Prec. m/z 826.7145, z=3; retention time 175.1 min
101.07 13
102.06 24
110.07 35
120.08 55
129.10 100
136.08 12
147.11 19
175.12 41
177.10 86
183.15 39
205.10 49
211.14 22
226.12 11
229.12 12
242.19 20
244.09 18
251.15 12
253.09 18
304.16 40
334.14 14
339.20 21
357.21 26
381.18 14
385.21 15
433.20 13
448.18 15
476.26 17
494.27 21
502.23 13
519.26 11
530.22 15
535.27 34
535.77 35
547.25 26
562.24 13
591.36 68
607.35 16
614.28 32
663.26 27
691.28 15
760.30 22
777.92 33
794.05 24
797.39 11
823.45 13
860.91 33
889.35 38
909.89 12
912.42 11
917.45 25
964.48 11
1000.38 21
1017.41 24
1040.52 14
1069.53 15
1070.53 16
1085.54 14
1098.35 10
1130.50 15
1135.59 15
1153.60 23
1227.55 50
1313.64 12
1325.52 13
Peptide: GFENVIHDKLPLQES(+79.97)EEEER
Posterior probability: 99%
Alternatives: none found
Mods: phosphorylation on S15 | Molecular formula: C103H161N28O41P | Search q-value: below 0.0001 | Source protein: Nuclear autoantigen Sp-100 (SP100, P23497) | Protein's organism: Homo sapiens
Interpreted peaks:
101.07 → imm(Q)
102.06 → imm(E)
110.07 → imm(H)
120.08 → imm(F)
175.12 → y_1
177.10 → a_2
183.15 → internal LP-CO
205.10 → b_2
211.14 → internal LP
242.19 → internal KL
244.09 → internal EN
251.15 → internal IH
253.09 → internal HD
304.16 → y_2
334.14 → b_3
339.20 → internal PLQ
357.21 → internal DKL
433.20 → y_3
448.18 → b_4
519.26 → a_5
530.22 → b_5-NH3
547.25 → b_5
562.24 → y_4
614.28 → y_10-H3PO4++
663.26 → y_10++
691.28 → y_5
760.30 → y_6-H3PO4
794.05 → prec-H3PO4+++
797.39 → b_7
860.91 → y_14-H3PO4++
889.35 → y_7-H3PO4
909.89 → y_14++
912.42 → b_8
917.45 → y_15-H3PO4++
1017.41 → y_8-H3PO4
1040.52 → b_9
1098.35 → y_8-NH3
1130.50 → y_9-H3PO4
1135.59 → b_10-H2O
1153.60 → b_10
1227.55 → y_10-H3PO4
1325.52 → y_10

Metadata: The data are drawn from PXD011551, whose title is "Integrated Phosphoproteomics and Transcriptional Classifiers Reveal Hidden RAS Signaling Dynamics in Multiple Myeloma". The sample comes from Homo sapiens. Recorded for this sample: health: multiple myeloma; strain: AMO-1; extract: phosphopeptide enrichment (Fe3+-IMAC). Proteolysis: trypsin. MS/MS on Q Exactive Plus, fragmentation by HCD.